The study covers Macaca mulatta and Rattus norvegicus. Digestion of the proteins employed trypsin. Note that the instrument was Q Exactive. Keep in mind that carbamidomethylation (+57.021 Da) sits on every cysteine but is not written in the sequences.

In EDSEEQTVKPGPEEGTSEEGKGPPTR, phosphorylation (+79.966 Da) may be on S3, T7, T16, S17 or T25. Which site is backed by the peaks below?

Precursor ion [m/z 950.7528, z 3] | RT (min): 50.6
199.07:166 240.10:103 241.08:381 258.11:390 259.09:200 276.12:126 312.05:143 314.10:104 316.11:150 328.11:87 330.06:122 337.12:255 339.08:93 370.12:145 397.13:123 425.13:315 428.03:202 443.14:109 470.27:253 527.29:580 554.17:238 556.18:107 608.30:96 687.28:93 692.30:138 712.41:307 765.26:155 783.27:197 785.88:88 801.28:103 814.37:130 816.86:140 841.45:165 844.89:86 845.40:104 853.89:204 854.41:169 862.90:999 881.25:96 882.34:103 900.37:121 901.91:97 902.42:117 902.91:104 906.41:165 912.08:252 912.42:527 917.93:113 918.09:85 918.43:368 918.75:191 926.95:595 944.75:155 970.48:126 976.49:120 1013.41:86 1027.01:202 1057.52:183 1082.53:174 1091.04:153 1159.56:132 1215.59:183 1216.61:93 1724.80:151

Supporting ion data: y20²⁺ at 1027.01 and y21²⁺ at 1091.04. Fit: S3, not T7. For y17²⁺ at 862.90, y18²⁺ at 926.95 and y20²⁺ at 1027.01, S3 gives a match and placement on T16 gives none. The assignment to S3 agrees with y17²⁺ at 862.90, y18²⁺ at 926.95 and y20²⁺ at 1027.01, while the assignment to S17 does not. S3 is the site: EDS(ph)EEQTVKPGPEEGTSEEGKGPPTR.

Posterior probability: 99%
Peak annotations: {"y17²⁺": 862.90, "y18²⁺": 926.95, "y5": 527.29, "internal-EQ": 258.11, "y7": 712.41, "y4": 470.27, "y20²⁺": 1027.01, "y10": 1057.52, "y12": 1215.59, "y21-NH3²⁺": 1082.53, "y8": 841.45, "y21²⁺": 1091.04, "y17": 1724.80, "internal-EEG": 316.11, "y16²⁺": 814.37, "y19²⁺": 976.49, "b4-H3PO4": 443.14, "b3-H3PO4": 314.10, "internal-EQ-H2O": 240.10, "b7-H3PO4": 801.28, "y12²⁺": 608.30, "b7-H2O": 881.25, "p-H3PO4³⁺": 918.09}